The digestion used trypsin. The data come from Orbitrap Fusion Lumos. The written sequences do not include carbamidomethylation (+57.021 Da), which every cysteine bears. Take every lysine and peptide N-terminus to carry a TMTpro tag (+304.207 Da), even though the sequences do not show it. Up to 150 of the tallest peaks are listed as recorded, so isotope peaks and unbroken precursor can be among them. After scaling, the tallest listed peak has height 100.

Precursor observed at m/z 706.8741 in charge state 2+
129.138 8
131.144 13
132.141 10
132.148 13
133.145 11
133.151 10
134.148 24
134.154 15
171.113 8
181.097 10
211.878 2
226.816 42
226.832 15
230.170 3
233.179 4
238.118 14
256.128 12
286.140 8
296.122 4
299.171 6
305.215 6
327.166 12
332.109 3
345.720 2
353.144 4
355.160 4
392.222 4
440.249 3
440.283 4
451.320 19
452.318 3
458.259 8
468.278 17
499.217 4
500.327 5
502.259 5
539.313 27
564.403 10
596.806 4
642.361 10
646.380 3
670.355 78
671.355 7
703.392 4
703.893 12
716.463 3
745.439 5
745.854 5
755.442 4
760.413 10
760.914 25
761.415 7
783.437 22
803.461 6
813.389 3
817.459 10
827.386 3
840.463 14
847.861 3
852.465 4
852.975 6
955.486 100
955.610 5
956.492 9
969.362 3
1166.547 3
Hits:
#1 YAMIGDPTGAL (99%)
PTMs: only the fixed ones
Calculated monoisotopic mass: 1411.7342 Da
Matched intensity: 63%
Ion assignments: 955.49: b6 | 670.36: b3 | 539.31: b2 | 134.15: reporter | 783.44: b4 | 468.28: b1 | 134.15: reporter | 840.46: b5 | 238.12: internal PTG-H2O | 131.14: reporter | 132.15: reporter | 256.13: internal PTG | 327.17: internal PTGA | 133.15: reporter | 642.36: a3 | 132.14: reporter | 133.15: reporter | 956.49: b6+i | 129.14: reporter | 458.26: y5 | 171.11: internal IG | 286.14: internal IGD | 671.36: b3+i | 305.22: intact tag | 755.44: a4 | 440.28: a1 | 440.25: y5-H2O